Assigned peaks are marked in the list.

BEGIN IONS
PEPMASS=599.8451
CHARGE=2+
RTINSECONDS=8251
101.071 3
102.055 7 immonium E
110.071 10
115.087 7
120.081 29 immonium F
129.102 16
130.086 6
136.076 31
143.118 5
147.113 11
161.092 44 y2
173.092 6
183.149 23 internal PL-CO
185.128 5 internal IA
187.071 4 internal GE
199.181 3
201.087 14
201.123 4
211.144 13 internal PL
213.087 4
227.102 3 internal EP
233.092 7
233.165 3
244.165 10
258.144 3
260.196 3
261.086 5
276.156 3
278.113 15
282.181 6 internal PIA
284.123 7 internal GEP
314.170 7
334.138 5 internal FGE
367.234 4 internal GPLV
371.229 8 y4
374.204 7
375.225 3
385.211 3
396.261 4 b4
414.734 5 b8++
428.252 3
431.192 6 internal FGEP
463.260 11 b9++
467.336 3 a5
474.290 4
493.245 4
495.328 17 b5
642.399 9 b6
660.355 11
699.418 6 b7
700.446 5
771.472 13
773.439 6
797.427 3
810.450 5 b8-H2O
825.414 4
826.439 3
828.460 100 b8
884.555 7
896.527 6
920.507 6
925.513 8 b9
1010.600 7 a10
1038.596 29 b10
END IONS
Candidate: KGPLVFGEPIAA, probability 99%
PTMs: none
Elemental formula: C57H91N13O15
Monoisotopic mass: 1197.6758 Da
Error: -0.1 ppm
Explained intensity: 58%
From protein: Dihydropyrimidinase-related protein 1 (CRMP1, Q14194)
Specificity: one end was not made by the enzyme

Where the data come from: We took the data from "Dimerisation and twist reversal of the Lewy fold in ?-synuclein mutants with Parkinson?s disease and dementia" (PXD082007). The sample material stems from Homo sapiens. Sample conditions: material: brain; extract: sarkosyl-insoluble fraction; method: label-free LC-MS/MS, Q Exactive Plus. Proteolysis: trypsin. Fragmentation by HCD.